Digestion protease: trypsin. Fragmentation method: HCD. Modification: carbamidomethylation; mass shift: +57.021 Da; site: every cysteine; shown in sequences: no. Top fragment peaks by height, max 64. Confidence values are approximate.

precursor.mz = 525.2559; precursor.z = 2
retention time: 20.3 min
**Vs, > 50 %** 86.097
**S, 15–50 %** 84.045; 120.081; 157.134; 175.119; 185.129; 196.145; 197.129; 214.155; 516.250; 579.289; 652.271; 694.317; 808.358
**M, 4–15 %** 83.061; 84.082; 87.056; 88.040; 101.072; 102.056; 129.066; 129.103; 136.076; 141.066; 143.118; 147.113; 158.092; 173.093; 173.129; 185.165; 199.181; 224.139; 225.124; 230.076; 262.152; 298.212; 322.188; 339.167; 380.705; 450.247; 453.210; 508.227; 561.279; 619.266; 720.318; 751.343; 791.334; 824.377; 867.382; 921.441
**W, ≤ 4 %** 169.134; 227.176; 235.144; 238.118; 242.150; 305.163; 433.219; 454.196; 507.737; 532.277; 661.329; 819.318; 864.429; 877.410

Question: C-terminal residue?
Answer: Arginine [R].

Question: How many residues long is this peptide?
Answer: Length: 8 residues.

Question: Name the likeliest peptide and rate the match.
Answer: QLNDEQFR
How sure: 99%

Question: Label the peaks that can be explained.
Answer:
m/z 175.119: y1
m/z 322.188: y2
m/z 450.247: y3
m/z 579.289: y4
m/z 694.317: y5
m/z 808.358: y6
m/z 921.441: y7
m/z 242.150: b2
m/z 158.092: y1-NH3
m/z 305.163: y2-NH3
m/z 433.219: y3-NH3
m/z 561.279: y4-H2O
m/z 791.334: y6-NH3
m/z 224.139: b2-H2O
m/z 225.124: b2-NH3
m/z 339.167: b3-NH3
m/z 453.210: b4-H2O
m/z 454.196: b4-NH3
m/z 101.072: a1
m/z 214.155: a2
m/z 516.250: precursor-H2O++
m/z 230.076: internal-ND
m/z 84.045: Imm-E-H2O
m/z 86.097: Imm-L/I
m/z 87.056: Imm-N
m/z 88.040: Imm-D
m/z 102.056: Imm-E
m/z 120.081: Imm-F

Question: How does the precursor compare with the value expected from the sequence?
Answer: Expected m/z 525.2542; deviation +3.3 ppm.

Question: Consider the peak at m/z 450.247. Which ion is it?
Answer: That peak, m/z 450.247, is y3: the last 3 residues (QFR), charge 1+.

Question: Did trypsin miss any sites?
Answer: No site was missed.